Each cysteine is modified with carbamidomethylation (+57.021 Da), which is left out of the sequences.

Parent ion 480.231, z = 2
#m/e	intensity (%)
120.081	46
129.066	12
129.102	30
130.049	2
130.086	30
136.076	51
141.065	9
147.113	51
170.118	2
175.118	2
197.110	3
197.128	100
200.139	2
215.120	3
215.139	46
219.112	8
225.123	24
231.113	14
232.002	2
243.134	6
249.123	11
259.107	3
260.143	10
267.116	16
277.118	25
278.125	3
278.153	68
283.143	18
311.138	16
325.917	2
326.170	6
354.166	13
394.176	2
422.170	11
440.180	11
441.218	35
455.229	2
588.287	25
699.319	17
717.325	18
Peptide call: ELEFYMK
Estimated confidence: almost certain
Mods: none; Chemical formula: C45H66N8O13S; Theoretical neutral mass: 958.4470 Da; Matched intensity: 75%; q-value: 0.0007; Precursor neutral mass: 958.447 Da; Residues the ladder does not order: E1-L2
Marked peaks:
120.08 Imm-F
129.10 y1-H2O
130.09 y1-NH3
136.08 Imm-Y
147.11 y1
215.14 a2
225.12 b2-H2O
243.13 b2
249.12 internal EF-CO
259.11 internal EF-H2O
260.14 y2-H2O
277.12 internal EF
278.15 y2
283.14 internal FY-CO
311.14 internal FY
354.17 b3-H2O
422.17 internal EFY-H2O
440.18 internal EFY
441.22 y3
588.29 y4
699.32 y5-H2O
717.33 y5

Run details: This one is from Arabidopsis thaliana. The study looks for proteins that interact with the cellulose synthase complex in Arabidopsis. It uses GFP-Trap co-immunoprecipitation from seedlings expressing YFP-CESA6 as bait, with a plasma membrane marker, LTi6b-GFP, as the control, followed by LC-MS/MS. 10-day-old seedlings homogenised in Co-IP buffer; 5 mg protein incubated with GFP-Trap A beads, washed, on-bead trypsin digestion with DTT reduction and iodoacetamide alkylation; LC-MS/MS on Q Exactive; Proteome Discoverer 2.4 search. Sample conditions: material: seedlings; genotype: expressing LTi6b-GFP; treatment: control bait LTi6b-GFP; time: 10 days old; extract: GFP-Trap immunoprecipitation, on-bead trypsin digest. Peptides were generated by digestion with trypsin. Data were collected with HCD fragmentation on Q Exactive.